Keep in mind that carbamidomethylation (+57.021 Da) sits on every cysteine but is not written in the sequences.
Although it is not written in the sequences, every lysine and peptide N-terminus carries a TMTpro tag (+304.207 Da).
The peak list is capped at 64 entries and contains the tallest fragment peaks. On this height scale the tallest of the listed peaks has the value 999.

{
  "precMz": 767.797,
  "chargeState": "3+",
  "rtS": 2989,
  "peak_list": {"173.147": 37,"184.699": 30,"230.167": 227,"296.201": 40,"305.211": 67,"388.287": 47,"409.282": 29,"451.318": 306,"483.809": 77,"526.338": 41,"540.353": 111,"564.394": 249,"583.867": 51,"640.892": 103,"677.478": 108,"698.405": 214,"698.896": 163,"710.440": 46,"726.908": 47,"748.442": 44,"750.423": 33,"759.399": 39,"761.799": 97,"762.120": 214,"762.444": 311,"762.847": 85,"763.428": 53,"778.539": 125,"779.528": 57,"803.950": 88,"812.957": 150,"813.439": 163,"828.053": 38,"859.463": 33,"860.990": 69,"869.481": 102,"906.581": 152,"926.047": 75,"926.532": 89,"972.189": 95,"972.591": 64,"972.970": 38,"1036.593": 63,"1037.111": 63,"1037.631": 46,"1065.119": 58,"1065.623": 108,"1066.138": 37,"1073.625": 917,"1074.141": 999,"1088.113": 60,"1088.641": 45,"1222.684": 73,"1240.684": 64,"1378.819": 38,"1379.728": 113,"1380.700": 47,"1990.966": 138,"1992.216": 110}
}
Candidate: GKATISNDGATILK
Confidence: confident, 99%
Alternatives: none
Monoisotopic mass: 2300.3885 Da; Explained intensity: 39%
Fragment assignments: intact tag = 305.211, y1 = 451.318, b4++ = 483.809, b5++ = 540.353, y2 = 564.394, b6++ = 583.867, b7++ = 640.892, y3 = 677.478, b8++ = 698.405, b9++ = 726.908, precursor-H2O+++ = 761.799, precursor-NH3+++ = 762.120, b10++ = 762.444, y4 = 778.539, b11-H2O++ = 803.950, b11++ = 812.957, b12-NH3++ = 860.990, b12++ = 869.481, y6 = 906.581, b13++ = 926.047, y9 = 1222.684

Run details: The study's record names Homo sapiens and Bos taurus. Experimental condition: strain: Expi293; material: cell line tryptic peptides; treatment: Tris quench. Digestion of the proteins employed trypsin. The mass spectrometer used was Orbitrap Ascend, with HCD as the fragmentation method.